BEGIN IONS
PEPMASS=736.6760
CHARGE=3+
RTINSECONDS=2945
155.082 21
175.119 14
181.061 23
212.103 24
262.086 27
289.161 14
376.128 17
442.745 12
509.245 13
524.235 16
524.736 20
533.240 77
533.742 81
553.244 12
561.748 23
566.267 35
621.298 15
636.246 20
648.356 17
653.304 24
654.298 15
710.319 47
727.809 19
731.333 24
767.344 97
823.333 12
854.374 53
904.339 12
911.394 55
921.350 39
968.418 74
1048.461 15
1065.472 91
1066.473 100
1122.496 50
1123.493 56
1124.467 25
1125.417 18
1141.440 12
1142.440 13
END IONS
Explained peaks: 648.356 (y6), 442.745 (y8^2)
Best match: SDENKENSFSADHVTTAVEK
Certainty: 60%
Also possible: none found
Precursor neutral mass: 2207.006 Da

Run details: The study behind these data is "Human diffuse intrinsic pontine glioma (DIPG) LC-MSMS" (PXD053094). The sample material stems from Homo sapiens. The study examines how H3.3K27M oncohistones drive CREB5/ID1 expression to sustain stem-like states in diffuse intrinsic pontine glioma cells, and how CREB5 cooperates with BRG1. Flag-tag immunoprecipitation coupled with mass spectrometry was used to identify interaction partners of a Flag-tagged bait, compared with an empty-vector control. The sample: material: anti-Flag immunoprecipitate from whole-cell lysate; extract: Flag affinity pull-down, SDS-PAGE gel bands. Cleaved with trypsin. Peptides were fragmented with HCD and the spectra were recorded on Q Exactive HF.